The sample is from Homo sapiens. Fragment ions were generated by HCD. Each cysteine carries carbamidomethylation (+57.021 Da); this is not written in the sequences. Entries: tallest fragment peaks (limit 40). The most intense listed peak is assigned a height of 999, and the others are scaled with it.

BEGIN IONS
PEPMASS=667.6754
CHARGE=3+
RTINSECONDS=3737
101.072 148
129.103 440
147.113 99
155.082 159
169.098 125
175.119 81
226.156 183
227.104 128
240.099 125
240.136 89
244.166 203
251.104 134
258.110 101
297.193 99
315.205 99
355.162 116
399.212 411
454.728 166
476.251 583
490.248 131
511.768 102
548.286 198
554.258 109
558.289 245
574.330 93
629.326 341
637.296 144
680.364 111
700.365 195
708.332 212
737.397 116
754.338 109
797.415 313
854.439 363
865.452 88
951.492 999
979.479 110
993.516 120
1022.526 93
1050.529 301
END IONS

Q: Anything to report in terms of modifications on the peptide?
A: No modification to report.

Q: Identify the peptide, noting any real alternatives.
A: {"PKAPEQEQAAPGPAAGGEAPK": "99%"}

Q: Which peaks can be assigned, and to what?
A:
- 101.072: imm(Q)
- 129.103: y1-H2O
- 147.113: y1
- 155.082: internal PG
- 169.098: internal AP
- 226.156: b2
- 227.104: internal PE
- 240.099: internal EQ-H2O
- 240.136: internal AAP
- 244.166: y2
- 258.110: internal EQ
- 297.193: b3
- 315.205: y3
- 355.162: internal PEQ
- 399.212: y9²⁺
- 454.728: b8²⁺
- 476.251: y11²⁺
- 490.248: b9²⁺
- 511.768: y12²⁺
- 558.289: y6
- 629.326: y7
- 700.365: y8
- 797.415: y9
- 854.439: y10
- 951.492: y11
- 979.479: b9
- 1022.526: y12
- 1050.529: b10

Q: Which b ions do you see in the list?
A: b2, b3, b8, b9 and b10.

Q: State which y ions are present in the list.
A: y1, y2, y3, y6, y7, y8, y9, y10, y11 and y12.